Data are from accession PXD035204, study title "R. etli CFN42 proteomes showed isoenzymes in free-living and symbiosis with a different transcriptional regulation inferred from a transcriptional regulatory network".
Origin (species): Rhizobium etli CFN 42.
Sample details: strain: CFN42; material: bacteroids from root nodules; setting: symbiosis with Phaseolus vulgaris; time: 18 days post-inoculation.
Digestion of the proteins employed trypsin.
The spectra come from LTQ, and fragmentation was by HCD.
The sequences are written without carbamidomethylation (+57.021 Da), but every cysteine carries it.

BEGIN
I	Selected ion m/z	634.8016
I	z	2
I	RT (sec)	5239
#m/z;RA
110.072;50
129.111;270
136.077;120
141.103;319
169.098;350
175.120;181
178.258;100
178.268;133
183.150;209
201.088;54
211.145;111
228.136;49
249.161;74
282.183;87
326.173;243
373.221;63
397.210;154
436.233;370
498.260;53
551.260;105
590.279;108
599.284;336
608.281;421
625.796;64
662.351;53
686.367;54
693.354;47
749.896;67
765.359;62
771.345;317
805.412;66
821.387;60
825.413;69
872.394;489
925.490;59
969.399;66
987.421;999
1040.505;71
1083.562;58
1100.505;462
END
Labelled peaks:
m/z 136.08: immonium Y
m/z 141.10: a2+
m/z 169.10: b2+
m/z 175.12: y1+
m/z 183.15: internal PI-CO
m/z 211.15: internal PI
m/z 282.18: b3+
m/z 326.17: internal PID
m/z 397.21: b4+
m/z 436.23: y4+
m/z 498.26: b5+
m/z 551.26: y5+
m/z 590.28: y11-H2O++
m/z 599.28: y11++
m/z 608.28: y6+
m/z 625.80: parent-H2O++
m/z 771.35: y7+
m/z 872.39: y8+
m/z 987.42: y9+
m/z 1100.51: y10+
Proposed sequence: APIDTYGN(+0.98)GGFR, confident, 99%
Calculated monoisotopic mass: 1267.5833 Da
Share of listed intensity explained: 78%
Bond coverage: 9 of 11
Species: Rhizobium etli
Precursor neutral mass: 1267.589 Da